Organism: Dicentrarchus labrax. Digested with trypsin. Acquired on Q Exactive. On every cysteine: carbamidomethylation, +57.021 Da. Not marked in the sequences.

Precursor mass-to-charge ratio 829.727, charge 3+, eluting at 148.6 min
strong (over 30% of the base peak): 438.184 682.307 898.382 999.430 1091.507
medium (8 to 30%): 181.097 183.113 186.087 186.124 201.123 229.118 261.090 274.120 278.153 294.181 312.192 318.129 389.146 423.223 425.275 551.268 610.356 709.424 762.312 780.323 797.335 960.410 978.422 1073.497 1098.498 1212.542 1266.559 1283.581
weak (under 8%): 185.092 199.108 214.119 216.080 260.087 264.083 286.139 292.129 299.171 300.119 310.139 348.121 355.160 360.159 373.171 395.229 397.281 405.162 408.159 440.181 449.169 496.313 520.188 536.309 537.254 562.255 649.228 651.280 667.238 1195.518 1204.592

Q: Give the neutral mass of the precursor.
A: The expression (m/z − 1.00728) × 3 evaluates to 2486.159 Da.

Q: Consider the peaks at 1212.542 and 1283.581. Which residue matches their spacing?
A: Peak-to-peak difference 71.039; matches alanine (A), residue mass 71.037.

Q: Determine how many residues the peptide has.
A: It has 22 residues.

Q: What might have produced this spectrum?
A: LDGSFMEPTLLANVTTDMLCMK [confident]

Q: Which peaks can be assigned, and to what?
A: int(PT-H2O) at 181.097; int(AN) at 186.087; int(NV-CO) at 186.124; int(PT) at 199.108; a2 at 201.123; int(NV) at 214.119; b2 at 229.118; int(DGS) at 260.087; int(ME) at 261.090; int(LC) at 274.120; y2 at 278.153; b3 at 286.139; int(GSF) at 292.129; int(PTL-H2O) at 294.181; int(LAN) at 299.171; int(TTD-H2O) at 300.119; int(PTL) at 312.192; int(TTD) at 318.129; int(TDM) at 348.121; b4-H2O at 355.160; int(DML) at 360.159; b4 at 373.171; int(MLC) at 405.162; int(FME) at 408.159; int(PTLL) at 425.275; y3 at 438.184; int(TTDM) at 449.169; int(PTLLA) at 496.313; int(DMLC) at 520.188; y4 at 551.268; int(PTLLAN) at 610.356; b6 at 651.280; y5 at 682.307; b7-H2O at 762.312; b7 at 780.323; y6 at 797.335; y7 at 898.382; b9-H2O at 960.410; b9 at 978.422; y8 at 999.430; b10-H2O at 1073.497; b10 at 1091.507; y9 at 1098.498; y10-NH3 at 1195.518; b11 at 1204.592; y10 at 1212.542; y11-NH3 at 1266.559; y11 at 1283.581